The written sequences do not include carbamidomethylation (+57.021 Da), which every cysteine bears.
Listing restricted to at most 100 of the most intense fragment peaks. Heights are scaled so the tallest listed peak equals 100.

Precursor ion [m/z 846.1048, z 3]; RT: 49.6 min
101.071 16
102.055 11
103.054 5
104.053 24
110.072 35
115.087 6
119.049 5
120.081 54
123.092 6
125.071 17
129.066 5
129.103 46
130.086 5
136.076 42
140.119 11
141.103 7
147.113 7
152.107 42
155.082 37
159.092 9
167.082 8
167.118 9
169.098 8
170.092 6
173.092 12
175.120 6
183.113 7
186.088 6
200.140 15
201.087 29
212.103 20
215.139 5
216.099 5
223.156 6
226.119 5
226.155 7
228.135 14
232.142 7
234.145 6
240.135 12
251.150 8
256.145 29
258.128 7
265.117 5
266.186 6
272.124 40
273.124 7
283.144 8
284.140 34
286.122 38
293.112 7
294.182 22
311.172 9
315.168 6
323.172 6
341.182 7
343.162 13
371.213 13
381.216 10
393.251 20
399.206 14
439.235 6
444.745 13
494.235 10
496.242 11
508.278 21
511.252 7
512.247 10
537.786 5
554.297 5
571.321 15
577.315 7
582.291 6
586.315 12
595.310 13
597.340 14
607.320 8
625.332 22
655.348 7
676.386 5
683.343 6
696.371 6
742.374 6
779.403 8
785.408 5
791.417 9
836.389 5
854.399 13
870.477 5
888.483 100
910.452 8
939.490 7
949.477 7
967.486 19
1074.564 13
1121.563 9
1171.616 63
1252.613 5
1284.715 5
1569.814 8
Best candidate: AEAAPAATGGGIPGMLPWPK(cr)VDFSK
Est. probability: 99%
Modified residues: crotonylation on K20
Error: +3.7 ppm
Explained intensity: 55%
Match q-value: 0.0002
Protein match: Dihydrolipoyllysine-residue acetyltransferase component of pyruvate dehydrogenase complex (aceF, P06959)
Protein's organism: Escherichia coli
Order not shown by the fragments: A1-E2, P5-A6, P13-G14, M15-L16, P19-K20
Labelled peaks: y7 at 888.483 | y9 at 1171.616 | imm(F) at 120.081 | y1-H2O at 129.103 | b3 at 272.124 | internal PGM at 286.122 | b2 at 201.087 | imm(M) at 104.053 | internal PK(cr)VD at 508.278 | internal PK(cr)V at 393.251 | b12 at 967.486 | internal IPGM at 399.206 | internal GGI at 228.135 | b4 at 343.162 | b11 at 854.399 | y8 at 1074.564 | y7 2+ at 444.745 | y5 at 595.310 | internal AAP at 240.135 | y9 2+ at 586.315 | a2 at 173.092 | y4 at 496.242 | imm(E) at 102.055 | y3 at 381.216 | imm(W) at 159.092 | internal AAPA at 311.172 | b14 at 1121.563 | y13 at 1569.814 | internal PWPK(cr) at 577.315 | internal PK(cr)VDF at 655.348 | y1 at 147.113 | b6 at 511.252 | b12-H2O at 949.477 | internal PAAT at 341.182 | a12 at 939.490 | b8 at 683.343 | b7 at 582.291 | y2 at 234.145 | internal PK(cr)VDFS at 742.374 | a4 at 315.168 | internal PWPK(cr)V at 676.386 | y1-NH3 at 130.086 | y13 2+ at 785.408 | internal TGG at 216.099 | b11-H2O at 836.389 | y8 2+ at 537.786 | a7 at 554.297

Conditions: Origin (species): Escherichia coli. Sample conditions: material: whole-cell protein; genotype: wild type; extract: crotonyl-lysine peptide enrichment. Protease used: trypsin. Run on Q Exactive, fragmented with HCD.